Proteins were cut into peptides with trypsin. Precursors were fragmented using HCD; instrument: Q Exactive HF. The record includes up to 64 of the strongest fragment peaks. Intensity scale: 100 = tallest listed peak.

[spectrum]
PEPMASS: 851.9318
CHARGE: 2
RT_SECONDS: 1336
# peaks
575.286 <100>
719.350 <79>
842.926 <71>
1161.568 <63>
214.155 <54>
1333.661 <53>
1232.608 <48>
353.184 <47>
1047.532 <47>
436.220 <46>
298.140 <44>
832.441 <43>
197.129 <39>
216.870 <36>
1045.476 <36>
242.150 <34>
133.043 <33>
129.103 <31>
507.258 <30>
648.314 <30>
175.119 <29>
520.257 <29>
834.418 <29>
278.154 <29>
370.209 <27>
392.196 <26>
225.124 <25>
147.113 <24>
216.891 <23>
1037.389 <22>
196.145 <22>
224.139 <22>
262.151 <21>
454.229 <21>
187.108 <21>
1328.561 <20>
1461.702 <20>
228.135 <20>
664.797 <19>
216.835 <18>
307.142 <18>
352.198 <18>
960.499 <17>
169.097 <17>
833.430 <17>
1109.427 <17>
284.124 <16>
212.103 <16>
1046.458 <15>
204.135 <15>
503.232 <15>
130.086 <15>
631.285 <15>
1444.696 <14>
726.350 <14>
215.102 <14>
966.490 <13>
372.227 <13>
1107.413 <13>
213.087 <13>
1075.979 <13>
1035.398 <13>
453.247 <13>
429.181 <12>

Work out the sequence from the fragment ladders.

Precursor record: m/z 851.9318 | charge 2+ | neutral mass 1701.849 Da.

We read the y series from the C-terminus, starting from water plus a proton (19.018):
y1 147.113: +128.095 = K
y2 278.154: +131.041 = M
y3 392.196: +114.042 = N
y4 520.257: +128.061 = Q
y5 648.314: +128.057 = Q
y6 719.350: +71.036 = A
y7 832.441: +113.091 = L/I
y8 960.499: +128.058 = Q
y9 1047.532: +87.033 = S
y10 1161.568: +114.036 = N
y11 1232.608: +71.040 = A
y12 1333.661: +101.053 = T
y13 1461.702: +128.041 = Q
Final y -> MH+: 241.15 = possibly L/I + Q (order not shown)

b series, N-terminal residue first, counted from a proton (1.007):
b2 242.150: +241.143 = possibly L/I + Q (order not shown)
b3 370.209: +128.059 = Q

These steps get as far as <241.143>QTANSQLAQQNMK, leaving the gaps open. Each L may be isoleucine.

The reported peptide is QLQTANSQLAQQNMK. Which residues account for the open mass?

Gap 241.143 -> QL (241.143)
Peptide mass: 1701.847 Da (calculated).

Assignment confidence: secure
Assigned peaks:
* 147.113 = y1
* 278.154 = y2
* 392.196 = y3
* 520.257 = y4
* 648.314 = y5
* 719.350 = y6
* 832.441 = y7
* 960.499 = y8
* 1047.532 = y9
* 1161.568 = y10
* 1232.608 = y11
* 1333.661 = y12
* 1461.702 = y13
* 242.150 = b2
* 370.209 = b3
* 129.103 = y1-H2O
* 130.086 = y1-NH3
* 503.232 = y4-NH3
* 631.285 = y5-NH3
* 1444.696 = y13-NH3
* 224.139 = b2-H2O
* 225.124 = b2-NH3
* 352.198 = b3-H2O
* 353.184 = b3-NH3
* 453.247 = b4-H2O
* 454.229 = b4-NH3
* 726.350 = b7-NH3
* 966.490 = b9-H2O
* 214.155 = a2
* 842.926 = prec-H2O²⁺